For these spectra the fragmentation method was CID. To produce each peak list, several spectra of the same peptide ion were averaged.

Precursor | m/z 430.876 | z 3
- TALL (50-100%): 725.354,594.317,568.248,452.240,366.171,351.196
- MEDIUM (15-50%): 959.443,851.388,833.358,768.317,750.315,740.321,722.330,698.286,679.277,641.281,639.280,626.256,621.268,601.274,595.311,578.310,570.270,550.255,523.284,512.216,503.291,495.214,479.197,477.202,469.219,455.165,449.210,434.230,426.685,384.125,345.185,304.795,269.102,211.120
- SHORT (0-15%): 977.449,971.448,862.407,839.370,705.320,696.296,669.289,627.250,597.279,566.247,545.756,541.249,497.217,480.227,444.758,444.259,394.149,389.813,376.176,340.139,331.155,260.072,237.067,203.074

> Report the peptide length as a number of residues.
12 residues in total.

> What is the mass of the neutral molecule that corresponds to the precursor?
First m/z − 1.00728, then × 3: 1289.606 Da.

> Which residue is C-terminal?
K, that is, lysine.

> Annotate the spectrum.
351.196 [y3 +FGK], 452.240 [y4 +T], 523.284 [y5 +A], 594.317 [y6 +A], 725.354 [y7 +M], 862.407 [y8 +H], 977.449 [y9 +D], 545.756 [y10^2 +L], 566.247 [b5], 768.317 [b7 +MA], 839.370 [b8 +A], 434.230 [y4-H2O], 959.443 [y9-H2O], 480.227 [y9-H2O^2], 601.274 [y11-H2O^2], 679.277 [b6-H2O], 340.139 [b6-H2O^2], 750.315 [b7-H2O], 740.321 [a7], 366.171 [int. LDH], 384.125 [int. DHM], 455.165 [int. DHMA], 495.214 [int. ELDH], 497.217 [int. LDHM], 595.311 [y6 13C]

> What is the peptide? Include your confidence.
AELDHMAATFGK (confident)